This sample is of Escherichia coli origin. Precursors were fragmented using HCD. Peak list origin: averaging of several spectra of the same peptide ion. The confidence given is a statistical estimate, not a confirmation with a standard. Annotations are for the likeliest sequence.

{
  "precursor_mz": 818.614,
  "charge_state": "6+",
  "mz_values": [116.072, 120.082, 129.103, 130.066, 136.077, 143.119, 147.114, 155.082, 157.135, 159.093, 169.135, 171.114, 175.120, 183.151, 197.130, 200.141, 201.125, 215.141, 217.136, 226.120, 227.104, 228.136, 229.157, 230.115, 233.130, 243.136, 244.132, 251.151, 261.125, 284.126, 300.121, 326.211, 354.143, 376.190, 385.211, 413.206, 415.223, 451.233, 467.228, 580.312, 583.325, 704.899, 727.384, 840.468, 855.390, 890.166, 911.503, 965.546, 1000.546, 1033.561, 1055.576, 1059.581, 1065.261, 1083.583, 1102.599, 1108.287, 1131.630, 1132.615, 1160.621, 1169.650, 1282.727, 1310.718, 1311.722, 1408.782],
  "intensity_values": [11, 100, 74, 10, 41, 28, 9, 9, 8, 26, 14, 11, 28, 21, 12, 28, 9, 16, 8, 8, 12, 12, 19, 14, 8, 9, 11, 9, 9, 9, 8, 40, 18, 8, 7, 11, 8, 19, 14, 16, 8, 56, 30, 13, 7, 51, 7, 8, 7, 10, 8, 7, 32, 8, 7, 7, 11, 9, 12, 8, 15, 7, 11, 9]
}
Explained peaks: 175.120 (y1); 451.233 (y3); 226.120 (y3^2); 855.390 (y7); 890.166 (y23^3); 965.546 (y25^3); 1065.261 (y28^3); 1131.630 (y30^3); 354.143 (b3); 467.228 (b4); 580.312 (b5); 727.384 (b6); 840.468 (b7); 911.503 (b8); 300.121 (internal PSD); 413.206 (internal PSDL); 120.082 (imm F)
Candidates:
* TDHILFIASGAFQIAKPSDLIPELQGRLPIRVELQALTTSDFER: 90%
Share of listed intensity explained: 35% | Species: Escherichia coli